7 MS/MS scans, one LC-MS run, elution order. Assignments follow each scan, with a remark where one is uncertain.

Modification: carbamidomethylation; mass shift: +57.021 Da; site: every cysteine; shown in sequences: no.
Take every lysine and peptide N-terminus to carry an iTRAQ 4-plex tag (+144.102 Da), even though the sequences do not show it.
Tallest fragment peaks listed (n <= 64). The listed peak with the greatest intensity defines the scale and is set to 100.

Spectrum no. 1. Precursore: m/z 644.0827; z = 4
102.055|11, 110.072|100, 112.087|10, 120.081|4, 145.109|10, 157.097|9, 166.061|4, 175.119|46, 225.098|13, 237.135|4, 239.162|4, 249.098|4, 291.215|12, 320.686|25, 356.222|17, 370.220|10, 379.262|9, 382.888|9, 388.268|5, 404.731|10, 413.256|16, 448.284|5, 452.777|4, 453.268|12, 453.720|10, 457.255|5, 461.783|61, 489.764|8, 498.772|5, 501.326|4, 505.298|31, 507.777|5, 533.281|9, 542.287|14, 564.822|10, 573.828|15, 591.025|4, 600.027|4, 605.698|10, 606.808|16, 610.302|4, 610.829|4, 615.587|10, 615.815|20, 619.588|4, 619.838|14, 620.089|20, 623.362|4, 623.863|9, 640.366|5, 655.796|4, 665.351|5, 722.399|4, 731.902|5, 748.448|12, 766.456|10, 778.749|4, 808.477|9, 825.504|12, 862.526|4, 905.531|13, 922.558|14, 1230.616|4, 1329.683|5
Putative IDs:
* VNRGS[Phospho]VSSTSEVHSPPNIGLRR (95%)
Mods: phosphorylation on S5
Calculated mass: 2572.2993 Da
Protein's organism: Mus musculus
Fragment matches:
mz,ion
175.119,y1
501.326,y4
825.504,y7
413.256,y7^2
922.558,y8
461.783,y8^2
505.298,y9^2
573.828,y10^2
382.888,y10^3
623.362,y11^2
808.477,y7-NH3
905.531,y8-NH3
453.268,y8-NH3^2
564.822,y10-H2O^2
722.399,y13-H2O^2
640.366,b5-H3PO4
320.686,b5-H3PO4^2
370.220,b6-H3PO4^2
453.720,b7-H2O^2
457.255,b8-H3PO4^2
507.777,b9-H3PO4^2
1230.616,b11-H3PO4
615.815,b11-H3PO4^2
655.796,b11-H2O^2
1329.683,b12-H3PO4
665.351,b12-H3PO4^2
619.588,precursor-H3PO4^4
225.098,int. HS
237.135,int. VH
102.055,imm E
110.072,imm H
112.087,imm R-NH3
145.109,tag ion

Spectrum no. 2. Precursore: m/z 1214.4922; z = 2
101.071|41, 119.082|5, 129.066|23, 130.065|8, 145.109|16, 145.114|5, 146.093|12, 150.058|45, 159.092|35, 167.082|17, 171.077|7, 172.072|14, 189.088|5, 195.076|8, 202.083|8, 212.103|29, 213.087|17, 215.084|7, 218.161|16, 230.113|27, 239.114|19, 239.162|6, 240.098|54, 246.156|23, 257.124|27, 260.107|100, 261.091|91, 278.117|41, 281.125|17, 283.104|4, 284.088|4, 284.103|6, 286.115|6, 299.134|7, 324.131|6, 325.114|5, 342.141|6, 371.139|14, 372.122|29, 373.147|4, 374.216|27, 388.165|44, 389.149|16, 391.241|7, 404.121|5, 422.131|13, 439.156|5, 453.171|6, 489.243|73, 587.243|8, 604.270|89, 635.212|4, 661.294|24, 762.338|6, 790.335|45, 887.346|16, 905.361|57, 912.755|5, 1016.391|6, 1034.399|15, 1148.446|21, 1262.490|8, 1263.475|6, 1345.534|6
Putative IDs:
* TQDDGEDENNTWNGNSTQQM (99%)
Mods: only the fixed ones
Calculated mass: 2426.9639 Da
Protein's organism: Mus musculus
Fragment matches:
mz,ion
150.058,y1
278.117,y2
246.156,b1
374.216,b2
489.243,b3
604.270,b4
661.294,b5
790.335,b6
905.361,b7
1034.399,b8
1148.446,b9
1262.490,b10
260.107,y2-H2O
261.091,y2-NH3
388.165,y3-H2O
389.149,y3-NH3
587.243,b4-NH3
887.346,b7-H2O
1016.391,b8-H2O
1345.534,b11-H2O
218.161,a1
762.338,a6
171.077,int. ST-H2O
172.072,int. NG
189.088,int. ST
202.083,int. NS
212.103,int. TQ-H2O
230.113,int. TQ
257.124,int. QQ
286.115,int. NGN
373.147,int. NGNS
101.071,imm Q
159.092,imm W
145.109,tag ion

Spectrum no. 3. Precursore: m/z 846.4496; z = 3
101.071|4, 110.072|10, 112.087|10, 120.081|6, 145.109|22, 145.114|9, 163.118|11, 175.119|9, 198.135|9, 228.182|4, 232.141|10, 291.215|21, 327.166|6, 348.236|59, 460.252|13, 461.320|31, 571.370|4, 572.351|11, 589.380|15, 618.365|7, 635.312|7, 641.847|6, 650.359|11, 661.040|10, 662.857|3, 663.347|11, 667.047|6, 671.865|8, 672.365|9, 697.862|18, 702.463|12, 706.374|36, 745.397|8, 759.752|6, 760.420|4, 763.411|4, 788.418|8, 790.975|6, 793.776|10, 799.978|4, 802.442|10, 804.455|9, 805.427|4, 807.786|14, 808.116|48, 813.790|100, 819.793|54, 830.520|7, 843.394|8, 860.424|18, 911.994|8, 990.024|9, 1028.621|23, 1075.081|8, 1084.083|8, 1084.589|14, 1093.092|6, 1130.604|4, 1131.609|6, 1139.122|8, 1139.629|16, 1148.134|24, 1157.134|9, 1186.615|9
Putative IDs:
* SVEERDVINRS[Phospho]PTQLQLGK (99%)
Mods: phosphorylation on S11
Calculated mass: 2536.3254 Da
Protein's organism: Mus musculus
Fragment matches:
mz,ion
291.215,y1
348.236,y2
461.320,y3
589.380,y4
702.463,y5
830.520,y6
1028.621,y8
232.141,b1
460.252,b3
745.397,b5
860.424,b6
1186.615,b9
671.865,b10^2
571.370,y4-H2O
572.351,y4-NH3
843.394,b6-NH3
662.857,b10-H2O^2
663.347,b10-NH3^2
706.374,b11-H3PO4^2
805.427,b13-H3PO4^2
990.024,b16-H3PO4^2
1075.081,b18-H3PO4^2
813.790,precursor-H3PO4^3
327.166,int. PTQ
101.071,imm Q
112.087,imm R-NH3
145.109,tag ion
672.365,b10^2 13C

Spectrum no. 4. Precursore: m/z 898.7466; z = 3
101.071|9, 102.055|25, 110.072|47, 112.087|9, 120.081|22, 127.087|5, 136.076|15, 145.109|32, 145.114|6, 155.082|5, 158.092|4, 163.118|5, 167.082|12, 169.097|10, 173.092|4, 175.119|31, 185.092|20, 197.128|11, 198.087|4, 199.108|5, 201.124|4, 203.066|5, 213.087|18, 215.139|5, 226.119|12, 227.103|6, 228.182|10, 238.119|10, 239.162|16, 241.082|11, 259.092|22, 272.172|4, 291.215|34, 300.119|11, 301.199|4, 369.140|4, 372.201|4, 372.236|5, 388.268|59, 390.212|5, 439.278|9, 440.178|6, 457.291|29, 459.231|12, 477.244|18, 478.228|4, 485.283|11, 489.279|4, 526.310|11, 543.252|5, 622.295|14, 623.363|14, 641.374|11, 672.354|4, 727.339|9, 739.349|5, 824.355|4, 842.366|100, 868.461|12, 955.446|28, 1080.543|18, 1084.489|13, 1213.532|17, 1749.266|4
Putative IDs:
* SASSYSDIEEIATPDSSAPSS[Phospho]PK (95%)
Mods: phosphorylation on S21
Calculated mass: 2693.2201 Da
Protein's organism: Mus musculus
Fragment matches:
mz,ion
291.215,y1
388.268,y2
739.349,y5
390.212,b3
477.244,b4
727.339,b6
842.366,b7
955.446,b8
1084.489,b9
1213.532,b10
457.291,y3-H3PO4
641.374,y5-H3PO4
372.201,b3-H2O
459.231,b4-H2O
622.295,b5-H2O
824.355,b7-H2O
155.082,int. AT-H2O
167.082,int. PS-H2O
169.097,int. AP
173.092,int. AT
185.092,int. PS
199.108,int. TP
203.066,int. SD
213.087,int. PD
241.082,int. EE-H2O
259.092,int. EE
300.119,int. PDS
102.055,imm E
136.076,imm Y
145.109,tag ion

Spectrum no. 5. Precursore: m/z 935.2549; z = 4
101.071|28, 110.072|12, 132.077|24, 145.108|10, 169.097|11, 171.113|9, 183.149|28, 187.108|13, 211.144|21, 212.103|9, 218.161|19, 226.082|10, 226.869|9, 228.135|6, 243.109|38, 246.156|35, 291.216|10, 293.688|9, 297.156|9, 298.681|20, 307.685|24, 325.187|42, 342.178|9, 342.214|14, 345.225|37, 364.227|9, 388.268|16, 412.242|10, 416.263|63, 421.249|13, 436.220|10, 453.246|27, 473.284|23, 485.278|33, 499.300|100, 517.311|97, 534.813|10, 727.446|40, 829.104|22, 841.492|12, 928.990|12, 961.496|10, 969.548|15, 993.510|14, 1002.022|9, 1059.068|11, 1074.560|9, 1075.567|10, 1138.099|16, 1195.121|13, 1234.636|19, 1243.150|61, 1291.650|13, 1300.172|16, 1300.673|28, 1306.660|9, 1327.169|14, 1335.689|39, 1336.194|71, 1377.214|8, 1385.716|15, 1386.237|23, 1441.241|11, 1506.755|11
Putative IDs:
* TVATPLNQVANPNSAIFGGARPREEVVQKEQE (90%)
Mods: only the fixed ones
Calculated mass: 3736.9740 Da
Fragment matches:
mz,ion
1002.022,y16^2
1243.150,y21^2
829.104,y21^3
1300.172,y22^2
1335.689,y23^2
1074.560,y28^3
246.156,b1
345.225,b2
416.263,b3
517.311,b4
727.446,b6
841.492,b7
969.548,b8
993.510,y16-NH3^2
1234.636,y21-NH3^2
1291.650,y22-NH3^2
1327.169,y23-NH3^2
499.300,b4-H2O
218.161,a1
388.268,a3
171.113,int. VA
183.149,int. PL-CO
211.144,int. PL
212.103,int. NP
228.135,int. LN
243.109,int. NQ
325.187,int. PLN
342.178,int. NQV
453.246,int. PLNQ
101.071,imm Q
145.108,tag ion
1300.673,y22^2 13C
1336.194,y23^2 13C

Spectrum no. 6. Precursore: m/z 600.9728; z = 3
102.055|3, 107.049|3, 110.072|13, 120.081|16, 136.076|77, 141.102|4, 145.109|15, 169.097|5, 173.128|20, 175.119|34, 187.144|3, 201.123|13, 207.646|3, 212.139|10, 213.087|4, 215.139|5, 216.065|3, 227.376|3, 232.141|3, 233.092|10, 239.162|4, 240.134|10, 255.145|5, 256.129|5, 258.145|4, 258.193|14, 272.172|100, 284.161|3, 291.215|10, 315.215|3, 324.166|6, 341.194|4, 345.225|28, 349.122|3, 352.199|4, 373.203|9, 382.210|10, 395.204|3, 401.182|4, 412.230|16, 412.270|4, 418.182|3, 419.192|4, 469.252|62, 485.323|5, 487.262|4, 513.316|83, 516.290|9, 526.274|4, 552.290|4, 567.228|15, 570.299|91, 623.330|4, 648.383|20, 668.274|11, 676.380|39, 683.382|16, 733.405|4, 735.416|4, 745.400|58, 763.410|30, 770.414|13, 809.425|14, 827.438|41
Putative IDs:
* LSPAYSLGSLTGAS[Phospho]PR (99%)
Mods: phosphorylation on S14
Calculated mass: 1799.8941 Da
Protein's organism: Mus musculus
Fragment matches:
mz,ion
175.119,y1
272.172,y2
567.228,y5
668.274,y6
258.193,b1
345.225,b2
513.316,b4
676.380,b5
763.410,b6
255.145,y2-NH3
341.194,y3-H3PO4
412.230,y4-H3PO4
469.252,y5-H3PO4
570.299,y6-H3PO4
683.382,y7-H3PO4
770.414,y8-H3PO4
827.438,y9-H3PO4
745.400,b6-H2O
485.323,a4
648.383,a5
735.416,a6
141.102,int. PA-CO
169.097,int. PA
173.128,int. SL-CO
187.144,int. LT-CO
201.123,int. SL
215.139,int. LT
240.134,int. SLG-H2O
256.129,int. SPA
258.145,int. SLG
419.192,int. SPAY
136.076,imm Y
145.109,tag ion

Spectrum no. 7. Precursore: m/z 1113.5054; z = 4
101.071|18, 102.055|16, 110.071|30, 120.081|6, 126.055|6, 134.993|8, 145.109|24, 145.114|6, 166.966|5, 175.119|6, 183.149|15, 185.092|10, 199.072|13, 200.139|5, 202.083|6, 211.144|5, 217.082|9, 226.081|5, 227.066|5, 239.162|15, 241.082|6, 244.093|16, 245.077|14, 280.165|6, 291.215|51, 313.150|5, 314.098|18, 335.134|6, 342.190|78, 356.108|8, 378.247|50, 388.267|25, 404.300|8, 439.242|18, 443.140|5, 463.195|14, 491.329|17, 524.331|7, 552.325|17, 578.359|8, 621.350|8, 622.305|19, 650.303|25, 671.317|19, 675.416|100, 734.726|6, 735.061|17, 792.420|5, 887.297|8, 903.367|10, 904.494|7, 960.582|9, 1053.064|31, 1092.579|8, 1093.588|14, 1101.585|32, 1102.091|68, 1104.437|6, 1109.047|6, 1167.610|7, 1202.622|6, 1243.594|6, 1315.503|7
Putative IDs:
* AGS[Phospho]PLCNS[Phospho]NLQDSEEDVEPPSYHLFREDATLPSLSK (50%)
* AGS[Phospho]PLCNSNLQDS[Phospho]EEDVEPPSYHLFREDATLPSLSK (35%)
Protein's organism: Mus musculus
Fragment matches under the best match:
mz,ion
291.215,y1
378.247,y2
491.329,y3
578.359,y4
675.416,y5
960.582,y8
1053.064,y17^2
1101.585,y18^2
734.726,y18^3
650.303,b5
1092.579,y18-H2O^2
342.190,b3-H3PO4
439.242,b4-H3PO4
552.325,b5-H3PO4
622.305,a5
183.149,int. PL-CO
185.092,int. PS
199.072,int. SE-H2O
211.144,int. PL
217.082,int. SE
227.066,int. ED-H2O
244.093,int. QD
245.077,int. ED
101.071,imm Q
102.055,imm E
110.071,imm H
120.081,imm F
145.109,tag ion
1102.091,y18^2 13C

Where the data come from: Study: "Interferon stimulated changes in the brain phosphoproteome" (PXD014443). The biological material was derived from Mus musculus. Sample details: material: primary astrocytes; extract: singly phosphorylated peptides; fraction: 2. The proteins were cleaved with trypsin. What were the spectra measured on? Q Exactive.